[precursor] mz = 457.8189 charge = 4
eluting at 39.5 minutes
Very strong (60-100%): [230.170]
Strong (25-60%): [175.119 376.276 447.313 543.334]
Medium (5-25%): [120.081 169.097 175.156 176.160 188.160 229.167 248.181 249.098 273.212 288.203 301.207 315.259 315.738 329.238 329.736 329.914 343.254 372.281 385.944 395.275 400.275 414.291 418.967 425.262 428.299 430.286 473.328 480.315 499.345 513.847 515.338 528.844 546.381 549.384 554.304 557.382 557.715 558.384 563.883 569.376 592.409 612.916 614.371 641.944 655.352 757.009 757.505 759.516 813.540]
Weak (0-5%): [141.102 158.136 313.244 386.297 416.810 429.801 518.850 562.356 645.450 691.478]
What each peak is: 230.170 cleaved tag; 273.212 a1; 301.207 b1; 329.736 b2^2+; 376.276 y1; 395.275 b5^3+; 428.299 b6^3+; 430.286 y2-NH3; 447.313 y2; 546.381 y3; 592.409 b5^2+; 641.944 b6^2+; 645.450 y4; 691.478 b7^2+; 813.540 y6
Call: (+229.16)-AK(+229.16)K(+229.16)PAVVAK(+229.16)
Reliability: confident, 99%
Could also be: none
Theoretical neutral mass: 1827.2481 Da
Explained intensity: 41%
Cleavages seen: 7 of 8
Observed mass: 1827.246 Da

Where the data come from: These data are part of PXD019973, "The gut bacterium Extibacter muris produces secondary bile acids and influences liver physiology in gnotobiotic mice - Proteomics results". organism=Mus musculus. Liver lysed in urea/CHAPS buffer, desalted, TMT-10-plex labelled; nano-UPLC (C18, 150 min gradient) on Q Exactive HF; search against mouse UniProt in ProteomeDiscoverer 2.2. The protease here was trypsin. Analysis was carried out on Q Exactive HF.